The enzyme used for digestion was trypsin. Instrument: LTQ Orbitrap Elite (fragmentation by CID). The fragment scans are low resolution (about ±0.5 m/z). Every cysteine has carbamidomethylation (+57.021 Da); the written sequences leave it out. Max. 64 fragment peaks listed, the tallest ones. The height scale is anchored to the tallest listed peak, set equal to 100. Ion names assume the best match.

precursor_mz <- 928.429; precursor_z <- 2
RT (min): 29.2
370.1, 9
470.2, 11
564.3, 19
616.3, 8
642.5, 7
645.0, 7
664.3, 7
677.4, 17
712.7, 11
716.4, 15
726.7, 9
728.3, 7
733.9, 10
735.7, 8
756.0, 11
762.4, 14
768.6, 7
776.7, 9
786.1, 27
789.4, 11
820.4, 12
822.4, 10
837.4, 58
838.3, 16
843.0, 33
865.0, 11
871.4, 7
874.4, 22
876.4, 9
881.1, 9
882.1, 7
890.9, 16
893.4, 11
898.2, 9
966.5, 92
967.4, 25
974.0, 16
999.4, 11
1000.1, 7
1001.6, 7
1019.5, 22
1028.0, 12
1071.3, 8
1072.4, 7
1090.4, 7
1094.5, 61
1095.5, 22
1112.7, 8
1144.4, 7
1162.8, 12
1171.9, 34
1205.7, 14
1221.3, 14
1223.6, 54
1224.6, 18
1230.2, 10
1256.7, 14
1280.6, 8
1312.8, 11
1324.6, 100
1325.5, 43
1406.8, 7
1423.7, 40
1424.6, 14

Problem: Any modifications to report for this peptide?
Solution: Nope.

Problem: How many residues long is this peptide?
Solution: It contains 15 residues.

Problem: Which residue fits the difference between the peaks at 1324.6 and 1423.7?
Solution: The separation is 99.1, consistent with valine (V) at residue mass 99.1.

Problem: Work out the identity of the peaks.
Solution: 1324.6 is y10; 966.5 is y7; 1094.5 is y8; 837.4 is y6; 1223.6 is y9; 1325.5 is y10 M+1; 1423.7 is y11; 843.0 is y13++; 786.1 is y12++; 967.4 is y7 M+1; 1019.5 is b9; 1095.5 is y8 M+1; 564.3 is y4; 1224.6 is y9 M+1; 677.4 is y5; 838.3 is y6 M+1; 762.4 is b7; 1424.6 is y11 M+1; 820.4 is y6-NH3; 616.3 is b6-NH3; 1406.8 is y11-NH3; 1001.6 is b9-H2O

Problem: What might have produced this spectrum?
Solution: GNNFVTEKECLQTCR (confidence 0.99)

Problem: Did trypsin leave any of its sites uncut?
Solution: The chain stayed uncut after K8, which makes 1.